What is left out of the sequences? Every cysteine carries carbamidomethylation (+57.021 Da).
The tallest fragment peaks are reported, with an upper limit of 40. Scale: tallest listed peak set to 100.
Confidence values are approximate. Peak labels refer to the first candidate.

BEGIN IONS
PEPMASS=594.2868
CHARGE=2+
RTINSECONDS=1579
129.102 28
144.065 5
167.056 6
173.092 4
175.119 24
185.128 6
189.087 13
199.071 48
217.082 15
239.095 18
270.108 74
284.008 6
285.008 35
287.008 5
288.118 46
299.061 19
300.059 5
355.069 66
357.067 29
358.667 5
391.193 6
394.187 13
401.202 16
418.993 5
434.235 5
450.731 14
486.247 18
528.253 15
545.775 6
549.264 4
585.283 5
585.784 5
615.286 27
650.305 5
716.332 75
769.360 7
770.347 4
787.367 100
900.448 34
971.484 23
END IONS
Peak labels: 175.119 [y1 +R], 391.193 [y3 +TD], 528.253 [y4 +H], 615.286 [y5 +S], 716.332 [y6 +T], 358.667 [y6(2+)], 787.367 [y7 +A], 394.187 [y7(2+)], 900.448 [y8 +L], 450.731 [y8(2+)], 971.484 [y9 +A], 486.247 [y9(2+)], 217.082 [b2 +DT], 288.118 [b3 +A], 401.202 [b4 +L], 769.360 [y7-18], 770.347 [y7-17], 199.071 [b2-18], 270.108 [b3-18], 189.087 [a2], 585.283 [p-18(2+)], 173.092 [internal-TA], 185.128 [internal-AL], 585.784 [p-18(2+) isotope]
Best hit: DTALATSHTDR (confident)
PTMs: none
Theoretical neutral mass: 1186.5578 Da
Intensity explained: 71%
Observed mass: 1186.559 Da
Residues whose order the peaks leave open: D1-T2, T9-D10

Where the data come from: The sample derives from Homo sapiens. The fragments were produced by HCD.